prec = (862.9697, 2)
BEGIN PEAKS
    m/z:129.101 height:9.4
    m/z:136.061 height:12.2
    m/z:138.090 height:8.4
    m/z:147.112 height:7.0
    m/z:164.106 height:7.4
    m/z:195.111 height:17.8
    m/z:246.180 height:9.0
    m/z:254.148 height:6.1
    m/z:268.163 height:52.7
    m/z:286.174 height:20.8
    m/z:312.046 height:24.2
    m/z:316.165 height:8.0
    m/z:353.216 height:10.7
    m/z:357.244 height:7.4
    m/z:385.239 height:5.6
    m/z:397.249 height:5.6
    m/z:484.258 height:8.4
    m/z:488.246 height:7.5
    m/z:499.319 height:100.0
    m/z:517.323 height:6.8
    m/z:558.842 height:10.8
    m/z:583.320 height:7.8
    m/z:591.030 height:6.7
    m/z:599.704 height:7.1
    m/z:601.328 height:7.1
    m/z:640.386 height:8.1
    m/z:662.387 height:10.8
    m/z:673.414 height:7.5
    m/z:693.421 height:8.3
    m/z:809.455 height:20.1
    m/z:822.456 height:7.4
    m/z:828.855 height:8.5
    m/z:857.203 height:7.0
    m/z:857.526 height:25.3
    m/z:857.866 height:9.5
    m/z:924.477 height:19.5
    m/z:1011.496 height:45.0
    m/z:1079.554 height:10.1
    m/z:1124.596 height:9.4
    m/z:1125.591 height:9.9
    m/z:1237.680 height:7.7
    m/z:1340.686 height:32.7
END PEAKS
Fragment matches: 499.32 [y5]; 268.16 [b3-H2O]; 1011.50 [y9]; 1340.69 [y12]; 286.17 [b3]; 809.46 [y7]; 924.48 [y8]; 662.39 [y6]; 353.22 [internal PGVV]; 1125.59 [y10 M+1]; 129.10 [y1-H2O]; 1124.60 [y10]; 246.18 [y2]; 316.17 [internal LVC]; 583.32 [b6-H2O]; 1237.68 [y11]; 488.25 [b5]; 601.33 [b6]; 147.11 [y1]; 254.15 [internal PGV]; 385.24 [b4]
Assignment: ATLVCLISDFYPGVVK
Probability: 99%
PTMs: none
Mass error: +1.7 ppm
Cleavages seen: 11 of 15
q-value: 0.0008
Observed mass: 1723.925 Da
Stretches of unproven order: A1-L3, P12-V14

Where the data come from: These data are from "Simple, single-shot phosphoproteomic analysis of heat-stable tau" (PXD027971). Organisms in this study: Macaca mulatta and Rattus norvegicus. Sample details: material: dorsolateral prefrontal cortex; time: 7 years of age; age group: young; extract: heat-stable fraction, total lysate (unenriched). The proteins had been digested by trypsin. Acquisition instrument: Q Exactive.